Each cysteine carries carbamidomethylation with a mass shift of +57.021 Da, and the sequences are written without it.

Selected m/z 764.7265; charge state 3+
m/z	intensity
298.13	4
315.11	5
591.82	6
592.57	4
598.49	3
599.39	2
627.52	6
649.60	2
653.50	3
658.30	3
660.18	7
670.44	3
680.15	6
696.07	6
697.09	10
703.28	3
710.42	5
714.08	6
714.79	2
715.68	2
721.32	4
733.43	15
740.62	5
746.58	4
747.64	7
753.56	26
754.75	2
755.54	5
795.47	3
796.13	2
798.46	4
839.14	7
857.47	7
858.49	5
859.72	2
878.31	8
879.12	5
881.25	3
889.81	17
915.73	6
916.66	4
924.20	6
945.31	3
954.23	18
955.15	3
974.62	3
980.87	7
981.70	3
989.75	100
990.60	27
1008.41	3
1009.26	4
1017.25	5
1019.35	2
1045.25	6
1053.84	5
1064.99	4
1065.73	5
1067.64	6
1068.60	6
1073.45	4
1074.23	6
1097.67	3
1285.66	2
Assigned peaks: [(298.13, "b2-NH3"), (315.11, "b2"), (703.28, "b6"), (753.56, "b13++"), (795.47, "y14++"), (839.14, "y15++"), (889.81, "y16++"), (924.20, "b17++"), (954.23, "y17++"), (989.75, "y18++"), (1097.67, "y10")]
First choice: WQAETSAQHRPVNAAAQWLK [0.99]
PTMs: none | Mass error: +0.8 ppm | Protein: Uncharacterized protein (CHLRE_06g281050v5, A8J216) | Protein positions: 152-171 | Protein's organism: Chlamydomonas reinhardtii | Order taken from the database: W1-Q2, A7-R10, P11-N13, A14-Q17, W18-K20

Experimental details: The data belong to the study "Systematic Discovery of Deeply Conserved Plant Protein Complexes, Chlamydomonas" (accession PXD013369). Biological source: Chlamydomonas reinhardtii. The enzyme used for digestion was trypsin. The fragment scans are low resolution (about ±0.5 m/z).